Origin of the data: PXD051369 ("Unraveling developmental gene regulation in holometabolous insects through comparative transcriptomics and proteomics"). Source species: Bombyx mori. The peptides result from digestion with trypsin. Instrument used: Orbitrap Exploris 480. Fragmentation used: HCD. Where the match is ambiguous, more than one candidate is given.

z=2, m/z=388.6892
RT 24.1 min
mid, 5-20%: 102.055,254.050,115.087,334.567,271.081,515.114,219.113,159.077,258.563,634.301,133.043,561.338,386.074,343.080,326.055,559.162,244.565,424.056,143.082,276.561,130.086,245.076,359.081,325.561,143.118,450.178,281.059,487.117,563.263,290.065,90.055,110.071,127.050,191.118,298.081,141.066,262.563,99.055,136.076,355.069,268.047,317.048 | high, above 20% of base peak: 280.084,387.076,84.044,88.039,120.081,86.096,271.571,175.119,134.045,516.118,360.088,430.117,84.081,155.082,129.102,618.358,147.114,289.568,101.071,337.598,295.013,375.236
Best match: AAALC[Carbamidomethyl]DR
Estimated confidence: highly likely, 90%
Not ruled out: none close
Modifications: carbamidomethylation on C5; Molecular formula: C30H53N11O11S; Mass error: -1.1 ppm; Residues the ladder does not order: C5-D6
Ions assigned: 86.10 imm(L/I) | 88.04 imm(D) | 115.09 a2 | 133.04 imm(C(cam)) | 143.08 b2 | 175.12 y1 | 450.18 y3 | 563.26 y4 | 634.30 y5